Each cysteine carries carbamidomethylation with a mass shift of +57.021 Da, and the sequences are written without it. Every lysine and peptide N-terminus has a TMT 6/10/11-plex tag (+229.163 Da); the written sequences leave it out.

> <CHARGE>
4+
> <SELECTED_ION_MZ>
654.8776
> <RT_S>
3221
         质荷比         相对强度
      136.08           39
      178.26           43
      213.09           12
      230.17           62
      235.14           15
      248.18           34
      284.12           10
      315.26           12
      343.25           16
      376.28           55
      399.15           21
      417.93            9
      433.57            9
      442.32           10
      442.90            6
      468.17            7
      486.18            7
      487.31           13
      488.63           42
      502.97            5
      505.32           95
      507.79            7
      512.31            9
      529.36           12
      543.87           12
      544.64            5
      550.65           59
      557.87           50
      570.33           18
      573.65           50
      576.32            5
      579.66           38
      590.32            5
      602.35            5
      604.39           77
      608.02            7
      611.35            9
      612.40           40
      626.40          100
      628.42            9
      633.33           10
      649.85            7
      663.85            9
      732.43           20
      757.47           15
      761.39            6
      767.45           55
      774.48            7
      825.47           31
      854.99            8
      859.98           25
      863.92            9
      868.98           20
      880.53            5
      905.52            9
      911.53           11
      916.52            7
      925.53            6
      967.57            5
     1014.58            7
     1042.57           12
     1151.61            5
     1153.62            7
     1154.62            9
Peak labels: 376.28 (y1), 505.32 (y2), 604.39 (y3), 767.45 (y4), 880.53 (y5), 967.57 (y6), 343.25 (b1), 442.32 (b2), 529.36 (b3), 628.42 (b4), 757.47 (b5), 557.87 (b6^2+), 626.40 (b7^2+), 417.93 (b7^3+), 732.43 (b9^2+), 488.63 (b9^3+), 512.31 (b10^3+), 825.47 (b11^2+), 550.65 (b11^3+), 868.98 (b12^2+), 579.66 (b12^3+), 925.53 (b13^2+), 487.31 (y2-H2O), 859.98 (b12-H2O^2+), 916.52 (b13-H2O^2+), 315.26 (a1), 213.09 (PD internal), 284.12 (PDA internal), 399.15 (PDAD internal), 486.18 (PDADS internal), 136.08 (Y immonium), 230.17 (intact tag)
Best match: IVSVEKHPDADSLYVEK
Assignment confidence: high
Mods: only the fixed ones | Precursor error: +1.3 ppm | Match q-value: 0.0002 | Neutral mass: 2615.481 Da | Order not shown by the fragments: P8-D9

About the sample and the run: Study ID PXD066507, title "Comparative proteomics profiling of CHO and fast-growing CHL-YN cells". The sample was obtained from Cricetulus griseus. Experimental condition: tmt channels: CHO-K1-IgG cells, CHL-YN-IgG cells, lung tissue (triplicates); fraction: 12. Cleaved with trypsin. Fragmentation: HCD; instrument: Orbitrap Fusion Lumos.